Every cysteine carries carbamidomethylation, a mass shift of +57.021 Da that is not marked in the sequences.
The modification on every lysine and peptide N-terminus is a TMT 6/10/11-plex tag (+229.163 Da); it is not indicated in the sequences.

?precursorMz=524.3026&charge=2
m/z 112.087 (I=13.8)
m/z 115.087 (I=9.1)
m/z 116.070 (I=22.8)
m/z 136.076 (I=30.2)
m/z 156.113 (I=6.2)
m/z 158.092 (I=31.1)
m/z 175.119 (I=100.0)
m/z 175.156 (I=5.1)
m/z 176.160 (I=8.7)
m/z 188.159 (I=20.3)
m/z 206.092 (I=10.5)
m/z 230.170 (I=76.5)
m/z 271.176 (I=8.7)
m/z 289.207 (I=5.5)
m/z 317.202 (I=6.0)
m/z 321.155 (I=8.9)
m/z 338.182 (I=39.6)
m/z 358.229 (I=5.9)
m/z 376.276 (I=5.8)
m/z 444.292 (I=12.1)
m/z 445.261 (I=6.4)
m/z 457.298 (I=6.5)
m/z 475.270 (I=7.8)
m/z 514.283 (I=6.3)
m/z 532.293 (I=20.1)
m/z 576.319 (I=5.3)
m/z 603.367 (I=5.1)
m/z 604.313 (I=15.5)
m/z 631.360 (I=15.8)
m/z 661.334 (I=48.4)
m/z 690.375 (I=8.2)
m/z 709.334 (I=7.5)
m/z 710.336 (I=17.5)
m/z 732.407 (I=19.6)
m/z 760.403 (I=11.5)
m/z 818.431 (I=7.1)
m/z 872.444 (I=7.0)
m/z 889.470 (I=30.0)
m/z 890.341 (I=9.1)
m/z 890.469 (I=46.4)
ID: STGEGVIR, probability 0.99
Calculated mass: 1046.5923 Da
Mass error: -1.6 ppm
Matched intensity: 50%
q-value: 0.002
Organism: Homo sapiens
Measured neutral mass: 1046.591 Da
Residues whose order the peaks leave open: T2-G3
Peaks accounted for: 112.087 -> Imm-R-17; 158.092 -> y1-17; 175.119 -> y1; 230.170 -> intact tag; 271.176 -> y2-17; 289.207 -> a1; 317.202 -> b1; 444.292 -> y4; 475.270 -> b3; 576.319 -> a4; 604.313 -> b4; 661.334 -> b5; 732.407 -> a6; 760.403 -> b6

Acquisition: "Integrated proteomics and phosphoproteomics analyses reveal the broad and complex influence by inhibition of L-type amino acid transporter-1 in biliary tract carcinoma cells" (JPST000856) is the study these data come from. This one is from Homo sapiens. Recorded for this sample: strain: KKU-213; material: biliary tract cancer cells; extract: whole proteome. Digestion protease: trypsin. The data come from Q Exactive.